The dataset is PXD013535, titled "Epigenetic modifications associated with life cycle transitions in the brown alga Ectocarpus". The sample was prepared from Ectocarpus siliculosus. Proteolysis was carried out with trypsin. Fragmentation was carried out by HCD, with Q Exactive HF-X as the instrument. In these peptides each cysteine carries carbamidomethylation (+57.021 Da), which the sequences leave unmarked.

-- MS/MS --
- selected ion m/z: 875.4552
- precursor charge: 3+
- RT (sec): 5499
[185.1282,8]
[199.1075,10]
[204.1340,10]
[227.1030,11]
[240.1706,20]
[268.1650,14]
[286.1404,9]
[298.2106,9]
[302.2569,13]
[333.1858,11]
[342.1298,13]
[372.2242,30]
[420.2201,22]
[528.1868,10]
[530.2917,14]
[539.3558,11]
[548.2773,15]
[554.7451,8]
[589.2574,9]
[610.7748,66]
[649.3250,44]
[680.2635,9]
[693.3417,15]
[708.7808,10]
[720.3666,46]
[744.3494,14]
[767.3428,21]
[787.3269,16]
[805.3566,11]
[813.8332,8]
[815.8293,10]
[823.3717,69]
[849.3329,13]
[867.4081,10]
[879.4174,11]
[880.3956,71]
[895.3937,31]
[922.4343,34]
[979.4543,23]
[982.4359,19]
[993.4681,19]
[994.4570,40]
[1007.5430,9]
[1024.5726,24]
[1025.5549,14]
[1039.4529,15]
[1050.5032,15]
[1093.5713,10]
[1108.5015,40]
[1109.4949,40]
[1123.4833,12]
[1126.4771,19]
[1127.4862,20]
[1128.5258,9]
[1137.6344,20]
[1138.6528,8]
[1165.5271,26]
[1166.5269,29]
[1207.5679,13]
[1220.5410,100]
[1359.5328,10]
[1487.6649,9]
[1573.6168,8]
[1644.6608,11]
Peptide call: LALLQLQDELPGIPEDGEYSAPAGK
How sure: firm, 99%
Molecular formula: C117H186N28O40; Precursor mass error: +2.2 ppm; Explained intensity: 31%; Protein's organism: Ectocarpus siliculosus; Observed mass: 2623.344 Da; Order not fixed by the main ion series: L1-A2, L4-Q5, L6-E9, P11-I13, G17-Y19, S20-A21, P22-A23, G24-K25
Interpreted peaks:
1220.5410 y12
610.7748 y12²⁺
994.4570 y10
372.2242 y4
1024.5726 b9
1137.6344 b10
530.2917 y6
268.1650 internal LPG
744.3494 y15²⁺
342.1298 internal PED
1123.4833 y11
539.3558 b5
879.4174 y9
204.1340 y2
1007.5430 b9-NH3
298.2106 b3
185.1282 b2